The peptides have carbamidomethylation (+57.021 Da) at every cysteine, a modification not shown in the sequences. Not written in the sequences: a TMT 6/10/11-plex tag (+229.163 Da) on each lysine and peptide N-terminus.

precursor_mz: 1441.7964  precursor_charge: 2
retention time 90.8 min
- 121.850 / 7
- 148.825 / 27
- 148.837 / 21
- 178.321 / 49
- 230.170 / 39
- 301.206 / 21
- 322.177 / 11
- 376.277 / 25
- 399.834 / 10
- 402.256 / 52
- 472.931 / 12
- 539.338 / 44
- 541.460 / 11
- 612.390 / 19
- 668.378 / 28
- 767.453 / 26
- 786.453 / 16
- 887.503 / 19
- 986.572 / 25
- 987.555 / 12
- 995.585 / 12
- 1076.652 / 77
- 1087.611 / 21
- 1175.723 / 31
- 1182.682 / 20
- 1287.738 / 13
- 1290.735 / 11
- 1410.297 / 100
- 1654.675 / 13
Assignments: y_1 376.277; y_2 539.338; y_3 668.378; y_4 767.453; y_7 1076.652; y_8 1175.723; y_9 1290.735; b_1 301.206; b_2 402.256; b_4 612.390; b_6 786.453; b_7 887.503; b_8 986.572; b_9 1087.611; b_11 1287.738; b_10-H2O 1182.682; tag ion 230.170
First choice: ATPLSSTVTLSM(+15.99)SADVPLVVEYK
ID confidence: very high
Other contenders: nothing close
PTMs: oxidation on M12
Molecular formula: C123[13C]8H218N26[15N]2O41S
Monoisotopic mass: 2881.5764 Da
Precursor mass error: +0.6 ppm
Backbone bonds with an ion: 15 of 22
Protein match: Proliferating cell nuclear antigen (PCNA, P12004)
Protein positions: 218-240
Protein's organism: Homo sapiens
Neutral mass: 2881.578 Da

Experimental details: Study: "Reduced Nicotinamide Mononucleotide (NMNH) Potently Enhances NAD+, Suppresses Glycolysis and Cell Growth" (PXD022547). Sample from Homo sapiens. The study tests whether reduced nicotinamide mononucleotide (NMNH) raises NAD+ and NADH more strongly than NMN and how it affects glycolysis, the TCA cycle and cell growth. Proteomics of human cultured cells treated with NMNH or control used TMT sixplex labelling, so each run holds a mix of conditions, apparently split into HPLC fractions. Sample conditions: material: cultured cells. Proteins were cut into peptides with trypsin. Mass spectrometer: Orbitrap Fusion Lumos. Fragmentation method: HCD.